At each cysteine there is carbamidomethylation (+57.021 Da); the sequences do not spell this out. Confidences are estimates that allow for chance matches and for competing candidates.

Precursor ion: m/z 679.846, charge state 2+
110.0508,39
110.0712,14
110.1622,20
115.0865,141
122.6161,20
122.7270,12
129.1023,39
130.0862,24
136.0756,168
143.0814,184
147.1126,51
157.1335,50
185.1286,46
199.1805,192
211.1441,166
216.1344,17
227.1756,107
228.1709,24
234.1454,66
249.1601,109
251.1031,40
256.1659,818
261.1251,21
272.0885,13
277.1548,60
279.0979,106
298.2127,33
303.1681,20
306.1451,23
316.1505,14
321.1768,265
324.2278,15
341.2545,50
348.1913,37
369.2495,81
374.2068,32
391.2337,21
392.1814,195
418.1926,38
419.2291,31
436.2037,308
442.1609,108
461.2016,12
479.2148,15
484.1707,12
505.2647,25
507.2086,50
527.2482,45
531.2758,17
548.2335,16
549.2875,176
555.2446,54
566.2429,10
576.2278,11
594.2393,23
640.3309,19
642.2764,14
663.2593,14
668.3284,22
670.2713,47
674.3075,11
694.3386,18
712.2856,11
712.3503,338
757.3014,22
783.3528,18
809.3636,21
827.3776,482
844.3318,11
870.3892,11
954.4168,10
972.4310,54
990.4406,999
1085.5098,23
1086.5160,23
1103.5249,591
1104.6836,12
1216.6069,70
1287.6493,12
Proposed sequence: AAILYDYLDSSK 99%
Mods: none
Elemental formula: C62H95N13O21
Bonds covered: 11 of 11
Protein match: Phosphoserine aminotransferase (serC, A0A857DEW4)
Position in protein: 271-282
Species: Dehalobacter restrictus
Measured neutral mass: 1357.677 Da
Stretches of unproven order: none
Ions assigned:
115.0865 a2
129.1023 y1-H2O
130.0862 y1-NH3
136.0756 Imm-Y
143.0814 b2
147.1126 y1
157.1335 internal-AI-CO
185.1286 internal-AI
199.1805 internal-IL-CO
216.1344 y2-H2O
227.1756 internal-IL
228.1709 a3
234.1454 y2
249.1601 internal-LY-CO
251.1031 internal-YD-CO
256.1659 b3
277.1548 internal-LY
279.0979 internal-YD
298.2127 internal-AIL
303.1681 y3-H2O
316.1505 internal-LDS
321.1768 y3
341.2545 a4
369.2495 b4
392.1814 internal-LYD
418.1926 y4-H2O
436.2037 y4
442.1609 internal-YDY
479.2148 internal-YLDS
505.2647 internal-ILYD
507.2086 internal-DYLD
531.2758 y5-H2O
549.2875 y5
555.2446 internal-LYDY
694.3386 y6-H2O
712.3503 y6
809.3636 y7-H2O
827.3776 y7
972.4310 y8-H2O
990.4406 y8
1085.5098 y9-H2O
1086.5160 y9-H2O+i
1103.5249 y9
1216.6069 y10
1287.6493 y11

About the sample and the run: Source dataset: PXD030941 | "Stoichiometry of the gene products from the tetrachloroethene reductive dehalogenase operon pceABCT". Origin (species): Dehalobacter restrictus. Digested with trypsin. These are HCD spectra acquired on Orbitrap Exploris 480.